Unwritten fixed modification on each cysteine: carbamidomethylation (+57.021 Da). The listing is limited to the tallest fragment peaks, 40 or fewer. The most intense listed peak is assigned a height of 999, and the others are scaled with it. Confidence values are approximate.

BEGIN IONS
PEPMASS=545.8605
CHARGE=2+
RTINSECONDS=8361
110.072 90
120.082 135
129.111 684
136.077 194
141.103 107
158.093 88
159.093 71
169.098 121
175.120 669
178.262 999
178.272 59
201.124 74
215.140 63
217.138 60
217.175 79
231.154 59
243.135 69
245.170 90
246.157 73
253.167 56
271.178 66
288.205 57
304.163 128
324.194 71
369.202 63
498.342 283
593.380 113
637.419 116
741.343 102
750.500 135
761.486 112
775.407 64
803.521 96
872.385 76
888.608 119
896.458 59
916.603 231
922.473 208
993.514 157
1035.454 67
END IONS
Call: (-17.03)-QLVLRPILR
Reliability: 98%
Other possibilities: -
Mods: cyclisation to pyroglutamate on the N-terminus; Chemical formula: C51H91N15O11; Precursor error: +3.8 ppm; Share of listed intensity explained: 33%; Cleavages seen: 4 of 8; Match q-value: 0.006; Protein match: Probable cytochrome p450 protein (RHE_CH00051, Q2KE52); Protein's organism: Rhizobium etli; Precursor neutral mass: 1089.706 Da; Residues the ladder does not order: Q1-V3, L4-R5, P6-I7
Ion assignments: y1 (175.12); y2 (288.21); y4 (498.34); b3 (324.19); b5 (593.38); b7 (803.52); b8 (916.60); y1-17 (158.09); y2-17 (271.18); y5-17 (637.42); y6-17 (750.50); a8 (888.61)

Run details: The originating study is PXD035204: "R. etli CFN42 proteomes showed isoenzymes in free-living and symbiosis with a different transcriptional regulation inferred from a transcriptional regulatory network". Species: Rhizobium etli CFN 42. Proteolytic enzyme: trypsin. The measurements used LTQ as the mass spectrometer and HCD for fragmentation.